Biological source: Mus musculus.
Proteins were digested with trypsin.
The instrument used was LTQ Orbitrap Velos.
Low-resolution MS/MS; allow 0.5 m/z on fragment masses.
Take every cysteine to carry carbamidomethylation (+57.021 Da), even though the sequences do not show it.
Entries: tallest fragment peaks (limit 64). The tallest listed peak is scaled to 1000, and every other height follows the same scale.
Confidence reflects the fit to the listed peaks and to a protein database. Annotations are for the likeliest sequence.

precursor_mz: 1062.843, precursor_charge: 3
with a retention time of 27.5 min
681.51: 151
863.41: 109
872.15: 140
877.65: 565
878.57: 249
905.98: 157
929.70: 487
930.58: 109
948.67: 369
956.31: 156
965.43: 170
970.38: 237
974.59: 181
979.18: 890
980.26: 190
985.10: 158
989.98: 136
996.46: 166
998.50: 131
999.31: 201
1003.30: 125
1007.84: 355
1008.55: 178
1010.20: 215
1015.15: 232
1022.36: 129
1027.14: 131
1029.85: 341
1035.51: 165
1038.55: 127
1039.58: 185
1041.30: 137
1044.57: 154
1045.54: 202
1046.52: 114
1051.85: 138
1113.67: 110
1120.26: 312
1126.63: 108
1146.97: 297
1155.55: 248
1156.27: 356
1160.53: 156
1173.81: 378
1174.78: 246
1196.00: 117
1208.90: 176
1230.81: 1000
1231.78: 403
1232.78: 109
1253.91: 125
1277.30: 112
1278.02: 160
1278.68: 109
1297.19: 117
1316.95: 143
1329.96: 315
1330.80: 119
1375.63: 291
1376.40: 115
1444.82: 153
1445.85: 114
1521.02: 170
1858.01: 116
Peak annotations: 1230.81 (y(12)+) | 979.18 (b(18)++) | 877.65 (y(8)+) | 929.70 (b(17)++) | 1231.78 (y(12)+ isotope) | 1173.81 (y(11)+) | 948.67 (y(9)+) | 1007.84 (b(19)++) | 1329.96 (y(13)+) | 1120.26 (b(21)++) | 1375.63 (b(27)++) | 878.57 (y(8)+ isotope) | 1155.55 (b(22)++) | 1174.78 (y(11)+ isotope) | 1045.54 (b(10)-H2O+) | 1039.58 (y(29)+++) | 1521.02 (b(29)++) | 1444.82 (y(14)+) | 681.51 (y(6)+) | 1316.95 (b(26)-H2O++) | 872.15 (b(16)++) | 1253.91 (b(24)++) | 1330.80 (y(13)+ isotope) | 1858.01 (b(17)+) | 1046.52 (b(10)-H2O+ isotope) | 1445.85 (y(14)+ isotope) | 1126.63 (y(21)++)
First choice: ASGANYSFHKESTSFQDVGPQAPVGSVYQK (fairly high, 90%)
Formula: C141H208N38O47
Calculated mass: 3185.5054 Da
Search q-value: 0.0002
Organism: Mus musculus
Measured neutral mass: 3185.507 Da
Stretches of unproven order: S2-H9, K10-Q16, P20-Q21, P23-V24, G25-V27, Y28-Q29